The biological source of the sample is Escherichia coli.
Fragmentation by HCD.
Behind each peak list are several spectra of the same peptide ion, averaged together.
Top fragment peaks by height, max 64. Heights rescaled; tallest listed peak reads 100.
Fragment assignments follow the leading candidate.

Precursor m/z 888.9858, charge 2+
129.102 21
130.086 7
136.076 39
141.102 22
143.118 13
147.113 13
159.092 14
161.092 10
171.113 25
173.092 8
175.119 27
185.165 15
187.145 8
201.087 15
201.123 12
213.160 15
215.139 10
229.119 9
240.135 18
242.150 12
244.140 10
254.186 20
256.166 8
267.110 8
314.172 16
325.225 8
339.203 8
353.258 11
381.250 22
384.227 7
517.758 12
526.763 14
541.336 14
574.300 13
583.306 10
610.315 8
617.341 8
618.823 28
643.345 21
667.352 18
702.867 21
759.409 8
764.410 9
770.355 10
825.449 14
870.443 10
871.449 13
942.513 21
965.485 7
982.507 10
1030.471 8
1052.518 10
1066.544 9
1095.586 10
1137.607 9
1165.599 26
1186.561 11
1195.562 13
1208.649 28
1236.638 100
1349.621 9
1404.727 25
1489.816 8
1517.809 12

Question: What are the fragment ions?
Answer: b11 at 1236.638, immonium Y at 136.076, a11 at 1208.649, b11^2 at 618.823, b10 at 1165.599, b13 at 1404.727, internal-VA at 171.113, internal-PAIV at 381.250, b13^2 at 702.867, b12^2 at 667.352, internal-APA at 240.135, internal-IV at 213.160, internal-IV-28 at 185.165, y6 at 541.336, b9^2 at 526.763, b10-18^2 at 574.300, internal-VA-28 at 143.118, y3-18 at 242.150, b14 at 1517.809, internal-SL at 201.123, b9-18^2 at 517.758, b9 at 1052.518, y2 at 161.092, b10^2 at 583.306, b2 at 244.140, b6 at 764.410, a10 at 1137.607, b14^2 at 759.409, a14 at 1489.816, b11-17^2 at 610.315, b5 at 617.341, b8 at 965.485

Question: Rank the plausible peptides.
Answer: SRPYLFSNSLAPAIVAA
Estimated confidence: near certain, 99%

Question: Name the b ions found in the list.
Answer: b2, b5, b6, b8, b9, b10, b11, b12, b13 and b14.

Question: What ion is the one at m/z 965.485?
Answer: What appears at m/z 965.485 is b8, namely the first 8 residues (SRPYLFSN), charge 1+.

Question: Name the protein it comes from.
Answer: 2-amino-3-ketobutyrate coenzyme A ligase (kbl, P0AB77), residues 268 to 284.

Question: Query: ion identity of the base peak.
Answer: It is b11 at m/z 1236.638: the first 11 residues (SRPYLFSNSLA), charge 1+.